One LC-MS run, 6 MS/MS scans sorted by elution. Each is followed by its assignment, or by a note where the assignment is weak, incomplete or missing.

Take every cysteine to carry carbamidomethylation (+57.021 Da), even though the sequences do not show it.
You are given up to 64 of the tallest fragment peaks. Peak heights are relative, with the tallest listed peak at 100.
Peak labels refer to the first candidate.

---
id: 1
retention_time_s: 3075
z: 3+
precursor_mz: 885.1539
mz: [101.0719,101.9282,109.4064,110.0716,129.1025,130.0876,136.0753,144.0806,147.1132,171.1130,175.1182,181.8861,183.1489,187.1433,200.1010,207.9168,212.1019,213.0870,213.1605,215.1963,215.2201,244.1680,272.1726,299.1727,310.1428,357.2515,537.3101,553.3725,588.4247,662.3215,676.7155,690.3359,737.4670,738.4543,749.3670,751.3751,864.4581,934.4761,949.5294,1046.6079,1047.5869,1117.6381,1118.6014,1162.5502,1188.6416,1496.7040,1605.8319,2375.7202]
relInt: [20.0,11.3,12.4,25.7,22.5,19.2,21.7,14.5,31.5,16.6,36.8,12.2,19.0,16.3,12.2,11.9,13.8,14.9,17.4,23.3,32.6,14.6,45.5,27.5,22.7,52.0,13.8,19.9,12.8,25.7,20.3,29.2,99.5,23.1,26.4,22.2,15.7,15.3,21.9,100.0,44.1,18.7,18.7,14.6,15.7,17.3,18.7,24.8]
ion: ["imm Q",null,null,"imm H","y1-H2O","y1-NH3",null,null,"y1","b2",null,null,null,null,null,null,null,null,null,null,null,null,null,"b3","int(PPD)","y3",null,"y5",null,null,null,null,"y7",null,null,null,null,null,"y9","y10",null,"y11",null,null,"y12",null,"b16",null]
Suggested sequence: IGQTSLLGSQHVELAAPPDPSPVPLK at M+2
Match confidence: 0.90
PTMs: none; Measured neutral mass: 2652.440 Da (M+2 peak)

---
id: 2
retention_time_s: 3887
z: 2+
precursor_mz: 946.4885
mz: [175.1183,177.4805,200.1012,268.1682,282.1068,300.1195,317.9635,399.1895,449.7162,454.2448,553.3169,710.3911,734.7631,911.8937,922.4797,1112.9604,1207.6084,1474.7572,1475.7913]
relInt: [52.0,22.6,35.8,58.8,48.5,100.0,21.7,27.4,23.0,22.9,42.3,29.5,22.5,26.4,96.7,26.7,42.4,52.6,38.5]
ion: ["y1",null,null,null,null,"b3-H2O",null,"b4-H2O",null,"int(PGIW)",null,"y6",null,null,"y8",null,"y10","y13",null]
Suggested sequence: DTTVPGIWVPDTPLSHR at M+1
Match confidence: 0.90
PTMs: none; Measured neutral mass: 1890.962 Da (M+1 peak)

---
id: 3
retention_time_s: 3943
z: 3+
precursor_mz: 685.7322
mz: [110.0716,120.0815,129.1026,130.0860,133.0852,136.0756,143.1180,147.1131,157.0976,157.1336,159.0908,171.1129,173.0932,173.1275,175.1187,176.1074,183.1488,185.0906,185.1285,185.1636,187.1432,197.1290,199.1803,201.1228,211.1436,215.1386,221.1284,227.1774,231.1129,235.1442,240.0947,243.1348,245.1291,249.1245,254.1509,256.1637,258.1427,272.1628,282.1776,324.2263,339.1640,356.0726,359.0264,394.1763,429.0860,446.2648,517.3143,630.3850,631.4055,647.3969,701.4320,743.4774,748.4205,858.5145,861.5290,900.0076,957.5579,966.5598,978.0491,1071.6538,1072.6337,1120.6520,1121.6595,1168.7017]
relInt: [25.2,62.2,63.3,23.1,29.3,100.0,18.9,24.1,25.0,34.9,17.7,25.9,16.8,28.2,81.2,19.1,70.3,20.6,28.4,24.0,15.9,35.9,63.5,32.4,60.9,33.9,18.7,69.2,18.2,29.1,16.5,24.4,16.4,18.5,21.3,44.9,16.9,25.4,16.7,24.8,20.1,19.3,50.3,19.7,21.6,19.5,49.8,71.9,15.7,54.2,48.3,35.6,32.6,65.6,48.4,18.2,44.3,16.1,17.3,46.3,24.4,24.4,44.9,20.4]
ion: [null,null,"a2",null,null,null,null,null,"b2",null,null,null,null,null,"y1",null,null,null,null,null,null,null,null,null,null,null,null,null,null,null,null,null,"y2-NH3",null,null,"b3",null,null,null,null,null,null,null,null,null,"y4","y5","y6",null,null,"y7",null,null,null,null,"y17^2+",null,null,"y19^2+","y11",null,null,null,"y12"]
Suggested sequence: VGVLMETRPSALVAIAALSR at M+1
Match confidence: 0.99
PTMs: none; Measured neutral mass: 2054.175 Da (M+1 peak)

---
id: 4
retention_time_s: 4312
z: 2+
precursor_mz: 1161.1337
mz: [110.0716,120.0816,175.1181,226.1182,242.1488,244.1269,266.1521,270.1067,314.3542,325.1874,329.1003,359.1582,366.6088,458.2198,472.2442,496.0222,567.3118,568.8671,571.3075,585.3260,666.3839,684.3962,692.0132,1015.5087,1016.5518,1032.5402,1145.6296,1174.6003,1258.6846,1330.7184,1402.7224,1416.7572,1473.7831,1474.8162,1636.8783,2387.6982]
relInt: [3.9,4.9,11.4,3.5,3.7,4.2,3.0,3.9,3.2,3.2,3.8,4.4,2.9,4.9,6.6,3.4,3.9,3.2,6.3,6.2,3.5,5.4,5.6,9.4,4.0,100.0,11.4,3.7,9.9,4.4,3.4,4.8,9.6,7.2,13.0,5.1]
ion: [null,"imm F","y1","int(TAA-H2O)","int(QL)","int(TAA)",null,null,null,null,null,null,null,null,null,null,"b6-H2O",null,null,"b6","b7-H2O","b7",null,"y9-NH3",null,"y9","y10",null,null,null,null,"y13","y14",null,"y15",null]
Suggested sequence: LLDTAAVYGSALIPPTFSSQLR at M+1
Match confidence: 0.90
PTMs: none; Measured neutral mass: 2320.253 Da (M+1 peak)

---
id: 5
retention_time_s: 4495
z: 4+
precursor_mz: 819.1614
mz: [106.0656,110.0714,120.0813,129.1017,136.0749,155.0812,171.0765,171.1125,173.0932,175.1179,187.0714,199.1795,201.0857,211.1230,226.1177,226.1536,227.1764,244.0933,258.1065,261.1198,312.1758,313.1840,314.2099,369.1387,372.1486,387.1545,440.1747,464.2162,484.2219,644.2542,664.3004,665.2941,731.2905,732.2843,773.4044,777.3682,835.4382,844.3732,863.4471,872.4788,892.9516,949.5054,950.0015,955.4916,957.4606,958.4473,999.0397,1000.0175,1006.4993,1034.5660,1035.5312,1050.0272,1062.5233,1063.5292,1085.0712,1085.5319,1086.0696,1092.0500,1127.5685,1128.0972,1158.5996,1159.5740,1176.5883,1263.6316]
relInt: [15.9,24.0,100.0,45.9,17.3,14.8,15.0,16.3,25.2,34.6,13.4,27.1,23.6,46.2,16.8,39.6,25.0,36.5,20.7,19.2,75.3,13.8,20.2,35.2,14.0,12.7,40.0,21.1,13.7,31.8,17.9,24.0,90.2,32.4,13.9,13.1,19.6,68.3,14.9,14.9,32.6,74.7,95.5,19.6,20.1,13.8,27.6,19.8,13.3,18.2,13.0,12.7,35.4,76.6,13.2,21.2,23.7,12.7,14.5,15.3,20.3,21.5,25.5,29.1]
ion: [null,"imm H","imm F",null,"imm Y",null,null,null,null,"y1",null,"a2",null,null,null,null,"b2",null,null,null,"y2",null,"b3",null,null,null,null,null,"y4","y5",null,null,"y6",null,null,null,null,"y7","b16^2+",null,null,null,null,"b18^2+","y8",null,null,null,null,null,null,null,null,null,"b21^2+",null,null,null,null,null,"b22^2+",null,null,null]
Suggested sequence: LLSYPKPVVMACTGHAIAMGAFLLSCGDHR at M+1
Match confidence: 0.90
PTMs: only the fixed ones; Measured neutral mass: 3272.616 Da (M+1 peak)

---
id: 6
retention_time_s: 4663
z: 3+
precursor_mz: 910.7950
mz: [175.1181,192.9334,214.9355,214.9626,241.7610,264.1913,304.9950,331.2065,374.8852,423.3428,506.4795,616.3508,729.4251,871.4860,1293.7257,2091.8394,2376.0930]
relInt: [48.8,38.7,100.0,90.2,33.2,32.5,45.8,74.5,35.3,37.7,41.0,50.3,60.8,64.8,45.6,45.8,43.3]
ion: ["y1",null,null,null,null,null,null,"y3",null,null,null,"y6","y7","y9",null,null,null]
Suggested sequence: EAADIGLITM[+15.9949]AADDVDAAVAALVADVGR at M+1
Match confidence: 0.60
Measured neutral mass: 2729.363 Da (M+1 peak)

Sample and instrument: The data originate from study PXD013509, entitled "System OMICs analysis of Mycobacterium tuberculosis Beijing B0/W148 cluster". Biological source: Mycobacterium tuberculosis. Experimental condition: material: cells; medium: Middlebrook 7H9 with OADC; extract: whole-cell lysate, in-gel trypsin digest. The protein sample was treated with trypsin for digestion. Recorded on Q Exactive.